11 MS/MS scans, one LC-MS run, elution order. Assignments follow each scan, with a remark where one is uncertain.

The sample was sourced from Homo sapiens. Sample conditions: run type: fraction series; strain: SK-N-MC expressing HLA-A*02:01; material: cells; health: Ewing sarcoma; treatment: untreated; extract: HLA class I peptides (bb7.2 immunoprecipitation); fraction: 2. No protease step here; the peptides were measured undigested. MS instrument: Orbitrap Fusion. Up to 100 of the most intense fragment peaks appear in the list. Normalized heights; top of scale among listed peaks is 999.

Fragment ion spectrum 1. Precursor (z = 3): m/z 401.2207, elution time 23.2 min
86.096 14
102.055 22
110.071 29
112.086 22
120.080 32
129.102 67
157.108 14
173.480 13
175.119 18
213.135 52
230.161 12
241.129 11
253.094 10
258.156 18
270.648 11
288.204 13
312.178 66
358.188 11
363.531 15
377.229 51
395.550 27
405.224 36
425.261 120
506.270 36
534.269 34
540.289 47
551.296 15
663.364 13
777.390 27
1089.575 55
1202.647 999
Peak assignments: 425.261 y3, 213.135 y3 2+, 377.229 a3, 540.289 y4, 506.270 a4, 405.224 b3, 534.269 b4, 120.080 imm. F, 110.071 imm. H, 777.390 b6, 102.055 imm. E, 112.086 imm. R-NH3, 258.156 b2, 86.096 imm. L/I, 288.204 y2, 230.161 a2, 241.129 b2-NH3, 270.648 y4 2+
Ranked matches:
1. RTFEKDHRL (secure, 99%)
Modifications: none | Protein: Eukaryotic translation initiation factor 4E transporter (EIF4ENIF1, Q9NRA8) | Location: 164-172 | Observed mass: 1200.640 Da | Residues the ladder does not order: R1-T2, R8-L9

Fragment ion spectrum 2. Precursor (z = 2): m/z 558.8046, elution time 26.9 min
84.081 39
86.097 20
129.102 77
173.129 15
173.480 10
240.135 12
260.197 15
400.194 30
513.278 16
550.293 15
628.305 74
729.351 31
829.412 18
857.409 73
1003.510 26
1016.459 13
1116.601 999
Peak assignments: 1116.601 prec, 628.305 b5, 857.409 b7, 84.081 imm. K-NH3, 729.351 b6, 400.194 b3, 86.097 imm. L/I, 829.412 a7, 513.278 b4, 260.197 y2, 550.293 prec-NH3 2+
Ranked matches:
1. RQDIDTQKI (secure, 99%)
Modifications: none | Protein: DNA repair protein RAD50 (RAD50, Q92878) | Location: 1005-1013 | Observed mass: 1115.595 Da | Residues the ladder does not order: R1-D3, K8-I9

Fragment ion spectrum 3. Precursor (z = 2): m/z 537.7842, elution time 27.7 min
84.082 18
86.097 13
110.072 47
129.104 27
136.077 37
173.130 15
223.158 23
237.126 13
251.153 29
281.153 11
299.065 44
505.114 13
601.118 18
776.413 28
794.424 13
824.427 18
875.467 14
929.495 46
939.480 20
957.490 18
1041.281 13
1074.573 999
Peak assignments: 1074.573 prec, 110.072 imm. H, 929.495 a8, 136.077 imm. Y, 251.153 b2, 776.413 b7-H2O, 223.158 a2, 939.480 b8-H2O, 84.082 imm. K-NH3, 957.490 b8, 824.427 y7, 794.424 b7, 86.097 imm. L/I, 281.153 y2
Ranked matches:
1. HLKEGQTYV (probable, 90%)
Modifications: none | Protein: Kinesin-like protein KIF16B (KIF16B, Q96L93) | Location: 472-480 | Observed mass: 1073.554 Da | Residues the ladder does not order: H1-L2, K3-T7

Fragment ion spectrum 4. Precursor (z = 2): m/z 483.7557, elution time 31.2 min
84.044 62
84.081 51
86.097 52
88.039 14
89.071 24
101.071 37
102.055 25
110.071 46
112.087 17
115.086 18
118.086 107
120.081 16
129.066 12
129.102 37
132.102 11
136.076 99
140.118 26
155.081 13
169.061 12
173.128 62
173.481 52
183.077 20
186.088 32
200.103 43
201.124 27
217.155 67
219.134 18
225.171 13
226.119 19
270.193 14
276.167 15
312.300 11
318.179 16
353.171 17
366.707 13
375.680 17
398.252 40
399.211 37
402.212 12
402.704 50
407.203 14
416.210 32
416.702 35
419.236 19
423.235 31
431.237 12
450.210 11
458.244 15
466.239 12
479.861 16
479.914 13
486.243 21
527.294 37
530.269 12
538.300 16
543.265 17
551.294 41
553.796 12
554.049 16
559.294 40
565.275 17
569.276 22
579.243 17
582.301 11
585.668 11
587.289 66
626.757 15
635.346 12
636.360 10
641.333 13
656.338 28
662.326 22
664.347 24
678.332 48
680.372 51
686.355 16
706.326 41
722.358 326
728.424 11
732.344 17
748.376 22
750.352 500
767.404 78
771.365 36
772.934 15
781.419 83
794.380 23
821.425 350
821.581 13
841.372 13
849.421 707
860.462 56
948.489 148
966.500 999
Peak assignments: 966.500 prec, 849.421 b8, 750.352 b7, 821.425 a8, 722.358 a7, 118.086 y1, 136.076 imm. Y, 781.419 y7, 217.155 y2, 587.289 b6, 84.044 imm. Q-NH3, 559.294 a6, 399.211 b4, 101.071 imm. Q, 416.702 b8-NH3 2+, 416.210 b8-H2O 2+, 186.088 b2, 569.276 b6-H2O, 486.243 b5, 375.680 b7 2+, 732.344 b7-H2O, 112.087 imm. R-NH3, 458.244 a5, 402.212 internal-GRST, 169.061 b2-NH3
Ranked matches:
1. GQGRSTYVV (secure, 99%)
Modifications: none | Protein: Eukaryotic translation initiation factor 4 gamma 1 (EIF4G1, Q04637) | Location: 107-115 | Observed mass: 965.497 Da | Residues the ladder does not order: G1-Q2, G3-R4
Likely also present: RLQEEDQQFRT [z=3] - 270.193 b2, 276.167 y2, 398.252 b3, 423.235 y3, 527.294 b4, 551.294 y4, 656.338 b5, 771.365 b6, 794.380 y6

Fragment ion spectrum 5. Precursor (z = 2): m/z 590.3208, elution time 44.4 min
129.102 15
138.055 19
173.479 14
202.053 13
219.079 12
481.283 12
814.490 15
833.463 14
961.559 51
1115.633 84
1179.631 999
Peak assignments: 1179.631 prec, 961.559 y8, 814.490 y7, 129.102 y1-H2O, 219.079 b2, 481.283 y8 2+
Ranked matches:
1. AM[Oxidation]FNIRNIGK (uncertain, 60%)
Observed mass: 1178.627 Da

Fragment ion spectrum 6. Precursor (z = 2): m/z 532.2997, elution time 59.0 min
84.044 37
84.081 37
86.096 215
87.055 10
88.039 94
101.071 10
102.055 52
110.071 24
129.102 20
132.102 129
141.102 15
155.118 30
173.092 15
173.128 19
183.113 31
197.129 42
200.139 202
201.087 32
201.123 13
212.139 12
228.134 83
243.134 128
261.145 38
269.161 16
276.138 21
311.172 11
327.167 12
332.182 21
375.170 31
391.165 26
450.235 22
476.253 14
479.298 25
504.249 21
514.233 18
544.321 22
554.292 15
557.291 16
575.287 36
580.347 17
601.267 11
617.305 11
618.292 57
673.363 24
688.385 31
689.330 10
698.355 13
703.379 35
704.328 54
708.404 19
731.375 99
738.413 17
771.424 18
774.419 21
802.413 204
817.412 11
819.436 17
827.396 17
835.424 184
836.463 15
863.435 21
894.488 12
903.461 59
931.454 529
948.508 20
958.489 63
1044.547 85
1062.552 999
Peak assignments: 86.096 imm. L/I, 200.139 a2, 132.102 y1, 228.134 b2, 84.044 imm. Q-NH3, 479.298 y4, 110.071 imm. H, 708.404 y6, 819.436 y7-NH3, 580.347 y5, 269.161 y2, 836.463 y7, 87.055 a1, 101.071 imm. Q
Ranked matches:
1. NLQQTPLHL (secure, 99%)
Modifications: none | Protein: NF-kappa-B inhibitor alpha (NFKBIA, P25963) | Location: 109-117 | Observed mass: 1062.585 Da | Residues the ladder does not order: N1-L2, P6-L7
Likely also present: NIM[Oxidation]KDIAEL [z=2] - 261.145 y2, 332.182 y3, 375.170 b3, 618.292 b5, 688.385 y6, 731.375 b6, 802.413 b7, 835.424 y7, 931.454 b8, 948.508 y8

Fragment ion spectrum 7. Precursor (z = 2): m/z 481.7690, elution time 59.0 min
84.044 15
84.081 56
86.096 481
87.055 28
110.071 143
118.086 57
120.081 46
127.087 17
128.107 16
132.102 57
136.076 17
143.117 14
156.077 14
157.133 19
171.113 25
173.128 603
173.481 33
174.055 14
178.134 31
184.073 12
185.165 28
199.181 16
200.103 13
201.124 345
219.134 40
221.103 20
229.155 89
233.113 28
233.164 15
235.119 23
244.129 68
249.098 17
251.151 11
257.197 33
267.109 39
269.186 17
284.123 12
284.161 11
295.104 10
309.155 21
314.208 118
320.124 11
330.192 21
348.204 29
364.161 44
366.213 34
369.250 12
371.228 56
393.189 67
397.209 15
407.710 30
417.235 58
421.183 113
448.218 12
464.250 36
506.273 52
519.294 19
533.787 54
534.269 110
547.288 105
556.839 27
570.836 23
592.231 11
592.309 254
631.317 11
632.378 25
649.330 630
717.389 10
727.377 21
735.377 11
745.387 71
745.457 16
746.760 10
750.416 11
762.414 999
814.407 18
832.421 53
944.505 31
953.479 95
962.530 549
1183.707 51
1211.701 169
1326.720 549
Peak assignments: 762.414 y7, 649.330 y6, 173.128 a2, 962.530 prec, 86.096 imm. L/I, 201.124 b2, 592.309 y5, 110.071 imm. H, 314.208 b3, 421.183 internal-GPEH, 229.155 y2, 132.102 y1, 371.228 b4, 364.161 internal-PEH, 267.109 internal-EH, 366.213 y3, 348.204 y3-H2O, 171.113 internal-LG, 235.119 internal-HP, 249.098 internal-EH-H2O, 397.209 internal-LGPE, 84.044 imm. E-H2O, 143.117 internal-LG-CO, 284.123 internal-GPE, 631.317 y6-H2O
Ranked matches:
1. SLLGPEHPL (secure, 99%)
Modifications: none | Observed mass: 961.523 Da | Residues the ladder does not order: S1-L2, P5-E6

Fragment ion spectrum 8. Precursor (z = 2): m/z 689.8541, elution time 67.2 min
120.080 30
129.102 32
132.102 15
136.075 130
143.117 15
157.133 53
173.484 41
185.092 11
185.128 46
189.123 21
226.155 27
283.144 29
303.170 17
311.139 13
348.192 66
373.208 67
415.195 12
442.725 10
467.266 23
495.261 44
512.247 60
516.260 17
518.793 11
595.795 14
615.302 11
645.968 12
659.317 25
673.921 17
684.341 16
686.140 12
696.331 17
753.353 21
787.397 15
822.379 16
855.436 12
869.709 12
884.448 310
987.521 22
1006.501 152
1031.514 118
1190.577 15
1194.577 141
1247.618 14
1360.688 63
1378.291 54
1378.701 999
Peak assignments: 1378.701 prec, 884.448 y9, 1006.501 b9, 1194.577 y11, 136.075 imm. Y, 1031.514 y10, 373.208 y4, 348.192 b3, 512.247 internal-PKNGD, 157.133 a2, 185.128 b2, 495.261 b4, 120.080 imm. F, 283.144 internal-YF-CO, 226.155 internal-PK, 467.266 a4, 189.123 y2, 516.260 y10 2+, 787.397 y8, 132.102 y1, 1190.577 b11, 595.795 b11 2+, 311.139 internal-YF, 415.195 internal-KNGD, 185.092 internal-PS, 615.302 b12-H2O 2+, 442.725 y9 2+
Ranked matches:
1. ALYFPKNGDPSGL (secure, 99%)
Modifications: none | Protein: Phosphatidate phosphatase LPIN1 (LPIN1, Q14693) | Location: 411-423 | Observed mass: 1377.694 Da | Residues the ladder does not order: A1-L2, K6-D9, P10-S11

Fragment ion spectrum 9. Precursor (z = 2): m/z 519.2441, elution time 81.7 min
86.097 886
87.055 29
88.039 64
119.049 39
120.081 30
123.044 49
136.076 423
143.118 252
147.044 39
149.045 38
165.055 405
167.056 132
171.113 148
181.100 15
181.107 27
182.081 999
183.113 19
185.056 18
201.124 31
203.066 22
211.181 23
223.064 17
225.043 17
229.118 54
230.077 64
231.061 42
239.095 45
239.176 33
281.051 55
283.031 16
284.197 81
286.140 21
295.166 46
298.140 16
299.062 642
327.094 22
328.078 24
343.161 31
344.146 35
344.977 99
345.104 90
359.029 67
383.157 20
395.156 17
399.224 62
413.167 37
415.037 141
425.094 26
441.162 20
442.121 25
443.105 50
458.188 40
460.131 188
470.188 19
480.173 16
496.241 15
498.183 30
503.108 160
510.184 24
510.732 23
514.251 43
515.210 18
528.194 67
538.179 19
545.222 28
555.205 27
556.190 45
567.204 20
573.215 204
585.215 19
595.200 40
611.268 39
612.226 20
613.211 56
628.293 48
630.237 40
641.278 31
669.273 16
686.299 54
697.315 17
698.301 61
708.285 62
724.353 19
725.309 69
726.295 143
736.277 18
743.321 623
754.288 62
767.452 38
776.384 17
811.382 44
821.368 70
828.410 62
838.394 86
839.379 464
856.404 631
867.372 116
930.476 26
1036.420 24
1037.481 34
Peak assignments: 182.081 y1, 86.097 imm. L/I, 856.404 b8, 743.321 b7, 839.379 b8-NH3, 136.076 imm. Y, 143.118 a2, 460.131 internal-DDND, 171.113 b2, 726.295 b7-NH3, 867.372 y7, 345.104 internal-DDN, 838.394 b8-H2O, 284.197 b3, 725.309 b7-H2O, 88.039 imm. D, 230.077 internal-DN, 399.224 b4, 754.288 y6, 828.410 a8, 229.118 internal-ID, 628.293 b6, 295.166 y2, 514.251 b5, 231.061 internal-DD, 458.188 internal-IDDN, 611.268 b6-NH3, 344.146 internal-IDD, 1037.481 prec, 343.161 internal-NDL, 201.124 internal-ID-CO, 87.055 imm. N, 510.732 prec-NH3 2+, 203.066 internal-DD-CO, 736.277 y6-H2O, 496.241 b5-H2O
Ranked matches:
1. GLIDDNDLY (secure, 99%)
Modifications: none | Protein: Ubiquitin-conjugating enzyme E2 G1 (UBE2G1, P62253) | Location: 28-36 | Observed mass: 1036.474 Da | Residues the ladder does not order: G1-L2

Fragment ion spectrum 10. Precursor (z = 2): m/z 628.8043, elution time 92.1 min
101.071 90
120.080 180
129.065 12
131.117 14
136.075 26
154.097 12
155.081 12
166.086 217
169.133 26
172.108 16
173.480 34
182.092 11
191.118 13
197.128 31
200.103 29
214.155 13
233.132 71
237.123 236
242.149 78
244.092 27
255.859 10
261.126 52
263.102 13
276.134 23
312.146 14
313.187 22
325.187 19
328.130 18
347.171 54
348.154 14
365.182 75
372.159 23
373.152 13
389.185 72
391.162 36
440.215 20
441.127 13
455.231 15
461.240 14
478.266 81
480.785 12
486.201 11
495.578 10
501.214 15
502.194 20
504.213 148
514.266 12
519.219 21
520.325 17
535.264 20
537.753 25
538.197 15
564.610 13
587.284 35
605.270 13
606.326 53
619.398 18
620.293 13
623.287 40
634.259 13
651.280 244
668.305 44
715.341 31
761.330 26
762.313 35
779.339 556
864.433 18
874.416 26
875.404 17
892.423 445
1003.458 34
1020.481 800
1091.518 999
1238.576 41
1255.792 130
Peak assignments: 1091.518 b9, 1020.481 b8, 779.339 b6, 892.423 b7, 651.280 b5, 237.123 y2, 166.086 y1, 120.080 imm. F, 504.213 b4, 101.071 imm. Q, 478.266 y4, 242.149 internal-LQ, 365.182 y3, 389.185 b3, 233.132 a2, 347.171 y3-H2O, 606.326 y5, 261.126 b2, 623.287 a5, 391.162 internal-QDF, 762.313 b6-NH3, 587.284 b5-CH4SO, 1003.458 b8-NH3, 715.341 b6-CH4SO, 197.128 b2-CH4SO, 200.103 internal-QA, 244.092 internal-QD, 874.416 b7-H2O, 761.330 b6-H2O, 372.159 b3-NH3, 276.134 internal-FQ, 313.187 internal-IQA, 519.219 internal-QDFQ, 440.215 b4-CH4SO, 325.187 b3-CH4SO, 864.433 a7, 875.404 b7-NH3, 172.108 internal-QA-CO, 461.240 y4-NH3, 348.154 y3-NH3, 620.293 prec-NH3 2+, 263.102 internal-DF, 634.259 b5-NH3, 214.155 internal-LQ-CO, 486.201 b4-H2O
Ranked matches:
1. M[Oxidation]LQDFQIQAF (secure, 99%)
Modifications: oxidation on M1 | Protein: V-type proton ATPase subunit S1 (ATP6AP1, Q15904) | Location: 396-405 | Observed mass: 1255.594 Da | Residues the ladder does not order: M1-L2

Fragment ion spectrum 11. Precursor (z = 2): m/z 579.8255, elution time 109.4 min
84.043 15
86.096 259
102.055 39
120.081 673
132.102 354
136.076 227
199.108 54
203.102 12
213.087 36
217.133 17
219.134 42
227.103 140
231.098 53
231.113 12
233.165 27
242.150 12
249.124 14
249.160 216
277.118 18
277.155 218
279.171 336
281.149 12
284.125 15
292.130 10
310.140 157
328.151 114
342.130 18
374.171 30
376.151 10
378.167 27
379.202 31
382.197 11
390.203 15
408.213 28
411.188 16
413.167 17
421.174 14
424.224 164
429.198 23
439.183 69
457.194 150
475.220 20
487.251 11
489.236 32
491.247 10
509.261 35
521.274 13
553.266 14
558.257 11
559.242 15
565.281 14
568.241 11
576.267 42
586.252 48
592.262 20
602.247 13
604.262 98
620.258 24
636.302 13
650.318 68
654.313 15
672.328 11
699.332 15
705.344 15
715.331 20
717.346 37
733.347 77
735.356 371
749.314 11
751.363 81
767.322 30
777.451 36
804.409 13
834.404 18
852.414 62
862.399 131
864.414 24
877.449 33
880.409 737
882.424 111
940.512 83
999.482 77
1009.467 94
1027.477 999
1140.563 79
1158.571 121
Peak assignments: 132.102 y1, 86.096 imm. L/I, 136.076 imm. Y, 940.512 b8, 219.134 y2, 777.451 b7, 804.409 y7, 242.150 b2, 382.197 y3
Ranked matches:
1. QLLPDPLYSL (uncertain, 55%)
Observed mass: 1157.636 Da
Likely also present: YLFPETEFI [z=2] - 277.155 b2, 279.171 y2, 408.213 y3, 424.224 b3, 509.261 y4, 521.274 b4, 650.318 b5, 735.356 y6, 751.363 b6, 880.409 b7, 882.424 y7, 1027.477 b8